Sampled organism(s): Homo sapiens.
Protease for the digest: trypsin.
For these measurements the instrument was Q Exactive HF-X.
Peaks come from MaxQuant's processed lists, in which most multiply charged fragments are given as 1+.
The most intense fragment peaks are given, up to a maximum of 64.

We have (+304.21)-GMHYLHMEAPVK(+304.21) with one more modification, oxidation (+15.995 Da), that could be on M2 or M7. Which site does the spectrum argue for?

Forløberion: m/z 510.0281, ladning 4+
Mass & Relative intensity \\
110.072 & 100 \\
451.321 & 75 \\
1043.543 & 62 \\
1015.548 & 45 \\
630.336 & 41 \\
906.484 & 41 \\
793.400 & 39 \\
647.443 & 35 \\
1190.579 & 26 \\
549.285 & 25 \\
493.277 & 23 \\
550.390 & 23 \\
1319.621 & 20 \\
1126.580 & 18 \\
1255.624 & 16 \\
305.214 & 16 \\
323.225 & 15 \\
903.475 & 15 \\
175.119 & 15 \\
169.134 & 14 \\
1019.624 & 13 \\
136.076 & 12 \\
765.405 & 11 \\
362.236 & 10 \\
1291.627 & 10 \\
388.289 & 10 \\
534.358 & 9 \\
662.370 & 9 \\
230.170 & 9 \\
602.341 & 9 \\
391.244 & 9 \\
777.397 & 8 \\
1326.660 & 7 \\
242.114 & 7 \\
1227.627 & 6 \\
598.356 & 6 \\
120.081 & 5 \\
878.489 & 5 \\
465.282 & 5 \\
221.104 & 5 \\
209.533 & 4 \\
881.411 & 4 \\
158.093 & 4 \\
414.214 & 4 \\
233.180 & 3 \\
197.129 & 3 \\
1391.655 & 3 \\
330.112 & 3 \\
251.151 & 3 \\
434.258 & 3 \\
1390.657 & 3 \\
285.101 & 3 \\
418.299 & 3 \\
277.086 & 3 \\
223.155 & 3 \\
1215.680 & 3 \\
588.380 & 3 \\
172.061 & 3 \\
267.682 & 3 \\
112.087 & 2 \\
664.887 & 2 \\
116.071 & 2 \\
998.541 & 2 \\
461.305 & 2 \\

The modification resides on M7; written in full, (+304.21)-GMHYLHM(+15.99)EAPVK(+304.21). Evidence: b3 at 630.336, b5 at 906.484 and b6 at 1043.543. Fits M7. Does not fit M2.

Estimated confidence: 99%
Ion assignments: immonium H (110.072), y1 (451.321), b6 (1043.543), a6 (1015.548), b3 (630.336), b5 (906.484), b4 (793.400), y3 (647.443), b7 (1190.579), b2 (493.277), y2 (550.390), b8 (1319.621), b7-CH4SO (1126.580), b8-CH4SO (1255.624), cleaved tag (305.214), PV-CO internal (169.134), immonium Y (136.076), a4 (765.405), b1 (362.236), a8 (1291.627), a3 (602.341), b9-CH4SO (1326.660), a5 (878.489), a2 (465.282), HYL internal (414.214), PV internal (197.129), b9 isotope (1391.655), LH internal (251.151), b9 (1390.657), HM(+15.99) internal (285.101), M(+15.99)E internal (277.086), LH-CO internal (223.155)